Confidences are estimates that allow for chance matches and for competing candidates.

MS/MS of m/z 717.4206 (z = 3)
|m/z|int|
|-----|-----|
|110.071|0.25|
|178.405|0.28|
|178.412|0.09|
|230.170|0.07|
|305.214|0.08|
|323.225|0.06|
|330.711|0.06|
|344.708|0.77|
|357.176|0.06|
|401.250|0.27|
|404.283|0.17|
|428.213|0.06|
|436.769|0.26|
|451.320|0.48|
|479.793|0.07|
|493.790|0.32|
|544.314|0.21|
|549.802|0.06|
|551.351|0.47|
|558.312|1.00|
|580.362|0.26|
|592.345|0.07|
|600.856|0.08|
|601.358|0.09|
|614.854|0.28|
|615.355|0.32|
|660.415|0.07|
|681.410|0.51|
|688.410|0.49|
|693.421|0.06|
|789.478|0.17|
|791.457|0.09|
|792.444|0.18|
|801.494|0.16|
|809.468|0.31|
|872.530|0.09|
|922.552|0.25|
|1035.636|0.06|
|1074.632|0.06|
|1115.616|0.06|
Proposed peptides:
  (tmtpro)-VFHIANELLQTEK(tmtpro) (prob. 0.99)
Formula: C86[13C]14H162N20[15N]4O27
Explained intensity: 84%
Bonds covered: 12 of 12
Residues the ladder does not order: none
Labelled peaks: 558.312 [b7++] | 344.708 [b3++] | 681.410 [y3] | 688.410 [b3] | 451.320 [y1] | 551.351 [b2] | 493.790 [b6++] | 615.355 [b8++ M+1] | 809.468 [y4] | 614.854 [b8++] | 401.250 [b4++] | 580.362 [y2] | 436.769 [b5++] | 110.071 [imm H] | 922.552 [y5] | 792.444 [y4-NH3] | 404.283 [b1] | 801.494 [b4] | 791.457 [y4-H2O] | 872.530 [b5] | 305.214 [tag ion] | 660.415 [a3] | 1035.636 [y6] | 1115.616 [b7] | 428.213 [int(IANE)] | 357.176 [int(NEL)] | 549.802 [b7-NH3++]

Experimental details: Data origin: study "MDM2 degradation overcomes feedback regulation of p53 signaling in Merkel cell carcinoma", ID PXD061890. The sample under study is from Homo sapiens. enzyme=trypsin. Instrument: Orbitrap Fusion Lumos, HCD.